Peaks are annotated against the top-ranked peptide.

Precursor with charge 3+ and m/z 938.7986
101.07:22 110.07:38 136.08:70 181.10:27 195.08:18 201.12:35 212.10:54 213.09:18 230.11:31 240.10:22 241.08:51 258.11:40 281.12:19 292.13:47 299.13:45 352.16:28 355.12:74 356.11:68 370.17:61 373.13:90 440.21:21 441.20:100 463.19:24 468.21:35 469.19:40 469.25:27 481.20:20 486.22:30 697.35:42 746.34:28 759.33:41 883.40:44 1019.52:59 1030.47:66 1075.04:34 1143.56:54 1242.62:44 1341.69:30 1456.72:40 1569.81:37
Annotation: y6 = 746.34, y7 +H = 883.40, y8 +F = 1030.47, y9 +I = 1143.56, y10 +V = 1242.62, y11 +V = 1341.69, y12 +D = 1456.72, y13 +L = 1569.81, y18²⁺ = 1019.52, b2 +QE = 258.11, b3 +D = 373.13, b4 +I = 486.22, y19-NH3²⁺ = 1075.04, b2-H2O = 240.10, b2-NH3 = 241.08, b3-H2O = 355.12, b3-NH3 = 356.11, b4-H2O = 468.21, b4-NH3 = 469.19, b6-H2O = 759.33, a1 = 101.07, a2 = 230.11, PN internal = 212.10, PNS-H2O internal = 281.12, YQ internal = 292.13, PNS internal = 299.13, PNSA internal = 370.17, imm H = 110.07, imm Y = 136.08
Ranking:
- QEDIYQPNSAVLDVVIFHRDDNNI | very high
Elemental formula: C123H188N34O42; Monoisotopic mass: 2813.3620 Da; Error: +4.2 ppm; Matched intensity: 79%; Backbone bonds with an ion: 12 of 23; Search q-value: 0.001; Species: Diaphorina citri

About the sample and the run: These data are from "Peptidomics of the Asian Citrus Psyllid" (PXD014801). The origin of the sample is Diaphorina citri. Undigested sample; no protease applied. Instrument of acquisition: Orbitrap Fusion Lumos.